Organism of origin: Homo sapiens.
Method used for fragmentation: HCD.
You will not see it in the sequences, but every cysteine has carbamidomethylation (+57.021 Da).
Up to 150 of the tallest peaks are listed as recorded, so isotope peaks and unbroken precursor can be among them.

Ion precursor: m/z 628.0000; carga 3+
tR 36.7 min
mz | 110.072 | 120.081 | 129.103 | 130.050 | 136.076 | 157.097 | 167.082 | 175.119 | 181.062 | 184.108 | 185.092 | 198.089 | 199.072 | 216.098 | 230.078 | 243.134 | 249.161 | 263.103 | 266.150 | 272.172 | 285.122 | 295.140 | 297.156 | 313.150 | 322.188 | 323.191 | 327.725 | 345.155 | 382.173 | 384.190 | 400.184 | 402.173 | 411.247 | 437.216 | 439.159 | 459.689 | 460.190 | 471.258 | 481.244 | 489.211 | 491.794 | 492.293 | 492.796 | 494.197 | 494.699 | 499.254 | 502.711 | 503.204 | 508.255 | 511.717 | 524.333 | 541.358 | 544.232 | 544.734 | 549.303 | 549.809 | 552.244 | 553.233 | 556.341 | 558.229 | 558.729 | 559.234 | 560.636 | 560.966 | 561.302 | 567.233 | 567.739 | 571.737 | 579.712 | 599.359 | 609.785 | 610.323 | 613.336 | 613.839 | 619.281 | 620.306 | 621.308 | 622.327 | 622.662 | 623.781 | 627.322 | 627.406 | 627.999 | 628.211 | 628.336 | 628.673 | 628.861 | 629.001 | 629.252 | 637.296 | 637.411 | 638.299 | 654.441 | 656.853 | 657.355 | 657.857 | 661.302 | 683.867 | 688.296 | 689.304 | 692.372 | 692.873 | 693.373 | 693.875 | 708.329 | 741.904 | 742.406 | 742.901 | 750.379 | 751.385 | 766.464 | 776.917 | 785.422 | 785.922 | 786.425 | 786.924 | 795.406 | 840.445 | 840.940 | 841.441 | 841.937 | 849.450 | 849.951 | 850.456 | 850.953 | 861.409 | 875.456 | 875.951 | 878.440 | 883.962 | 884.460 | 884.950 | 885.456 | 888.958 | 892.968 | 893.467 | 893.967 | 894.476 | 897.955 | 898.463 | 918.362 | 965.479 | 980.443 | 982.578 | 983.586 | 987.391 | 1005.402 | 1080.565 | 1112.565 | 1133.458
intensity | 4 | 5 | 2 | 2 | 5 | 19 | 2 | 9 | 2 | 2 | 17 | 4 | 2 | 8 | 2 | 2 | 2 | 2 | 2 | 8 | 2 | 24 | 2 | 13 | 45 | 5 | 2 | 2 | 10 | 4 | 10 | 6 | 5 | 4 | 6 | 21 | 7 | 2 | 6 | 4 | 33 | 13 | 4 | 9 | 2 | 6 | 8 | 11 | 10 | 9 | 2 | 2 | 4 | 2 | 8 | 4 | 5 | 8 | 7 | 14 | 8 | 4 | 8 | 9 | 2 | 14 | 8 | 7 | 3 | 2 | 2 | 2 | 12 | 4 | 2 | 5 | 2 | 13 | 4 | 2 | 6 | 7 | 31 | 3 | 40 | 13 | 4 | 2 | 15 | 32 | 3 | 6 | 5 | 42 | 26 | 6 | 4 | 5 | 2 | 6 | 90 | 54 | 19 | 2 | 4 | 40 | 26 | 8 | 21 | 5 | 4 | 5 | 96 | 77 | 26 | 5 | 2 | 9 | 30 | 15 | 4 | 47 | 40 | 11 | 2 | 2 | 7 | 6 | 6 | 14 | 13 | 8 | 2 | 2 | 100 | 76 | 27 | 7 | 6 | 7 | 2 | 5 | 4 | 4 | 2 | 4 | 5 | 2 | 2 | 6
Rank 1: PSQSVASQDAQEIIRPR
Conf.: near certain, 99%
Modified residues: none; Chemical formula: C78H132N26O28; Calculated monoisotopic mass: 1880.9704 Da; Explained intensity: 71%; Backbone bonds with an ion: 13 of 16; Source protein: Mesoderm induction early response protein 1 (MIER1, Q8N108); Location: 135-151
Peaks accounted for: y1 175.119, y2 272.172, y4 541.358, y5 654.441, y5^2 327.725, y8 982.578, y8^2 491.794, y9^2 549.303, y10^2 613.336, y11^2 656.853, y12^2 692.372, y13^2 741.904, y14^2 785.422, y15^2 849.450, y16^2 892.968, b2 185.092, b3 313.150, b4 400.184, b5 499.254, y3-NH3 411.247, y4-NH3 524.333, y5-NH3 637.411, y6-NH3 766.464, y15-H2O^2 840.445, y15-NH3^2 840.940, y16-H2O^2 883.962, b2-H2O 167.082, b3-H2O 295.140, b4-H2O 382.173, b5-H2O 481.244, a2 157.097, a5 471.258, prec-NH3^3 622.327, prec^3 627.999, int SQ-H2O 198.089, int SQ 216.098, int EI 243.134, y8^2 isotope 492.293, y8^2 2nd isotope 492.796, y9^2 isotope 549.809, y10^2 isotope 613.839, prec-NH3^3 isotope 622.662, prec^3 isotope 628.336, prec^3 2nd isotope 628.673, y11^2 isotope 657.355, y11^2 2nd isotope 657.857, y12^2 isotope 692.873, y12^2 2nd isotope 693.373, y12^2 3rd isotope 693.875, y13^2 isotope 742.406, y13^2 2nd isotope 742.901, y14^2 isotope 785.922, y14^2 2nd isotope 786.425, y14^2 3rd isotope 786.924, y15-NH3^2 isotope 841.441, y15-NH3^2 2nd isotope 841.937, y15^2 isotope 849.951, y15^2 2nd isotope 850.456, y15^2 3rd isotope 850.953, y16-H2O^2 isotope 884.460, y16^2 isotope 893.467, y16^2 2nd isotope 893.967, y16^2 3rd isotope 894.476, y8 isotope 983.586